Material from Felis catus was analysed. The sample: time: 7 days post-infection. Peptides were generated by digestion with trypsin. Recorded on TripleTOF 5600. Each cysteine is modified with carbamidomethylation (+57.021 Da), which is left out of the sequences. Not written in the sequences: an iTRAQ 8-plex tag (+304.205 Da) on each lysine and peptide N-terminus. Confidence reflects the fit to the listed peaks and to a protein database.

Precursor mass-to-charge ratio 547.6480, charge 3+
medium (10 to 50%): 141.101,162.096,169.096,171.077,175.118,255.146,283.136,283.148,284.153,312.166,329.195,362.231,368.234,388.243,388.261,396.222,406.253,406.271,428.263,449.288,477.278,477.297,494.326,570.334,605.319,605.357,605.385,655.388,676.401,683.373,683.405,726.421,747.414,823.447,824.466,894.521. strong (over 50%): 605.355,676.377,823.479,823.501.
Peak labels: 175.118 y1 +R, 329.195 y3 +GP, 428.263 y4 +V, 655.388 y6 +NL, 726.421 y7 +A, 823.479 y8 +P, 894.521 y9 +A, 406.253 b1 +T, 477.297 b2 +A, 605.355 b3 +Q, 676.401 b4 +A, 255.146 y2-NH3, 312.166 y3-NH3, 141.101 internal AP-CO, 169.096 internal AP, 396.222 internal PANL
Peptide call: TAQAAAPANLVGPR
Reliability: high
Modifications: only the fixed ones
Precursor mass error: -5.5 ppm
Intensity explained: 48%
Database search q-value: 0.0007
Source protein: Spt5 C-terminal domain-containing protein (SRRM2, A0ABI7WIZ0)
Position in protein: 2330-2343
Organism: Felis catus
Observed mass: 1639.922 Da
Stretches of unproven order: N9-L10, G12-P13